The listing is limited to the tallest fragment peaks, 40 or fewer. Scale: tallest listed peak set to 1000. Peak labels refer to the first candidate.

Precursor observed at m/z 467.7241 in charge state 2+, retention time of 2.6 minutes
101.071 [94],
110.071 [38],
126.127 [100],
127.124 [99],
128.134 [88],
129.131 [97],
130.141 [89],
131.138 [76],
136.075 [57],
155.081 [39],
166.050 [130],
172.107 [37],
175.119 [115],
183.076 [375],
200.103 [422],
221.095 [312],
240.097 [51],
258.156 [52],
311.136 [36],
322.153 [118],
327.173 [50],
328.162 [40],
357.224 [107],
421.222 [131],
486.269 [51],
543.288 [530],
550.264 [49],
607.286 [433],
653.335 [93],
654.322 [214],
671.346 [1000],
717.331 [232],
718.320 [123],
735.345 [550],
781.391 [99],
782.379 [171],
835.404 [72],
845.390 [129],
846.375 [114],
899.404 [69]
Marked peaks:
Imm-Q: 101.071
a2: 172.107
y1: 175.119
b2-NH3: 183.076
b2: 200.103
y2-CH4SO: 258.156
b3-NH3: 311.136
y2: 322.153
b3: 328.162
y3-CH4SO: 357.224
y3: 421.222
y4-CH4SO: 486.269
y5-CH4SO: 543.288
y4: 550.264
y5: 607.286
y6-CH4SO: 671.346
y6-H2O: 717.331
y6-NH3: 718.320
y6: 735.345
y7-H2O: 845.390
y7-NH3: 846.375
Best hit: AQQGEVM[Oxidation]R
Confidence in the match: 0.99
Precursor error: -0.2 ppm
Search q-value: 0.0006
Measured neutral mass: 933.434 Da
Stretches of unproven order: A1-Q2

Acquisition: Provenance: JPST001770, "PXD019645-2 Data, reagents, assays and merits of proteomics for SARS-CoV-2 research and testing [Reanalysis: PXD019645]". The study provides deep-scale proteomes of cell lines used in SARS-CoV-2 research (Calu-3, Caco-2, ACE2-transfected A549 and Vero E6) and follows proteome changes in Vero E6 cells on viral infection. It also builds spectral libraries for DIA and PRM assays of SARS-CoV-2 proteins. Digestion enzyme: trypsin. The measurements were made on Orbitrap Fusion Lumos.